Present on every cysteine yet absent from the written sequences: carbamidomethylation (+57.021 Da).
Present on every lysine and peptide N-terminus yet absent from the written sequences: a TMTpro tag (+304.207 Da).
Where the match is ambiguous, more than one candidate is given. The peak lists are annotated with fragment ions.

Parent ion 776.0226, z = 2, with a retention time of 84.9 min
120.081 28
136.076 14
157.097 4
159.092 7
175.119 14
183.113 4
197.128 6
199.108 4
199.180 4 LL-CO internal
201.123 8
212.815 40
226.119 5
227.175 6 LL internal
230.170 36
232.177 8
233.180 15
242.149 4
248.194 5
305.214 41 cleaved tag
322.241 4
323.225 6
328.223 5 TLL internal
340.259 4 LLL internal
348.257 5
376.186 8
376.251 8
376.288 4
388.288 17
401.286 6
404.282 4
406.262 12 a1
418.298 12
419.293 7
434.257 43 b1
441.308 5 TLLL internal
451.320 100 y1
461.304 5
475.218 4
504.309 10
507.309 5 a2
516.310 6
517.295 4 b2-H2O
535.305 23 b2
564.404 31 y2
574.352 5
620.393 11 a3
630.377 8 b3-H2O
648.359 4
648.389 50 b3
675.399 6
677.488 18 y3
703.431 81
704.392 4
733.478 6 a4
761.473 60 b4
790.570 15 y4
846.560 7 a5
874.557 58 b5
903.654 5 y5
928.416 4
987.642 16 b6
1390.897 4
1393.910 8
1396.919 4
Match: ETLLLLLK
How sure: 50%
Other candidates: ETLILLLK (prob. 50%)
Mass alone cannot separate the I and L versions.
Observed mass: 1550.031 Da

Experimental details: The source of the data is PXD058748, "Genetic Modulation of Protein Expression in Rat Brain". The sample is from Rattus norvegicus. Recorded for this sample: material: whole brain. The peptides result from digestion with trypsin. Fragmentation was carried out by HCD, with Orbitrap Fusion as the instrument.